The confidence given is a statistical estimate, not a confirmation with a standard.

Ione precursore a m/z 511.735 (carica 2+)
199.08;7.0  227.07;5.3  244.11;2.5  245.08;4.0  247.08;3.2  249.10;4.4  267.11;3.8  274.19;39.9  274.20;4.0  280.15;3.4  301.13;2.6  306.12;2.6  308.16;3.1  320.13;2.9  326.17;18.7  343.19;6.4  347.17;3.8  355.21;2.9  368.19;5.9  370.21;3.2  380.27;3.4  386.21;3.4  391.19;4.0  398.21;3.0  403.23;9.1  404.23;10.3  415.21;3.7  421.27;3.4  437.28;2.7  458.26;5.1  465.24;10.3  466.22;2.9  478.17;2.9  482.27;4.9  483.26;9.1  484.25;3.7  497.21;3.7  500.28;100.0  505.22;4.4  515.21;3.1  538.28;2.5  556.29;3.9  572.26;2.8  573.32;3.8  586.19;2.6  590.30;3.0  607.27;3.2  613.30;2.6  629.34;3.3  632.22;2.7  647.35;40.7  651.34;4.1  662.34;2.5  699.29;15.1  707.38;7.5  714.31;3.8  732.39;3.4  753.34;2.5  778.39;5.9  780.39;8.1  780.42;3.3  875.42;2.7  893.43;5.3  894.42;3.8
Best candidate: EDMFPEVR, probability 0.99
Chemical formula: C44H67N11O15S | Matched intensity: 53% | Backbone bonds with an ion: 5 of 7 | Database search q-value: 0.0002 | Protein: Fibrinogen alpha chain (fga, A0A8C9XMM1) | Location: 248-255 | Measured neutral mass: 1021.455 Da
Fragment annotation:
199.08;7.0(?)  227.07;5.3(b2-18)  244.11;2.5(?)  245.08;4.0(b2)  247.08;3.2(internal-DM)  249.10;4.4(?)  267.11;3.8(?)  274.19;39.9(y2)  274.20;4.0(?)  280.15;3.4(?)  301.13;2.6(?)  306.12;2.6(?)  308.16;3.1(internal-PEV-18)  320.13;2.9(?)  326.17;18.7(internal-PEV)  343.19;6.4(?)  347.17;3.8(?)  355.21;2.9(?)  368.19;5.9(?)  370.21;3.2(?)  380.27;3.4(?)  386.21;3.4(?)  391.19;4.0(?)  398.21;3.0(?)  403.23;9.1(y3)  404.23;10.3(?)  415.21;3.7(?)  421.27;3.4(?)  437.28;2.7(?)  458.26;5.1(?)  465.24;10.3(?)  466.22;2.9(?)  478.17;2.9(?)  482.27;4.9(y4-18)  483.26;9.1(y4-17)  484.25;3.7(?)  497.21;3.7(?)  500.28;100.0(y4)  505.22;4.4(?)  515.21;3.1(?)  538.28;2.5(?)  556.29;3.9(?)  572.26;2.8(?)  573.32;3.8(?)  586.19;2.6(?)  590.30;3.0(?)  607.27;3.2(?)  613.30;2.6(?)  629.34;3.3(y5-18)  632.22;2.7(?)  647.35;40.7(y5)  651.34;4.1(?)  662.34;2.5(?)  699.29;15.1(?)  707.38;7.5(?)  714.31;3.8(?)  732.39;3.4(?)  753.34;2.5(?)  778.39;5.9(y6)  780.39;8.1(?)  780.42;3.3(?)  875.42;2.7(?)  893.43;5.3(?)  894.42;3.8(?)

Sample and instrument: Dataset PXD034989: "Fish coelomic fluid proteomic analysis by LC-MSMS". Protease: trypsin. Spectra from timsTOF Pro.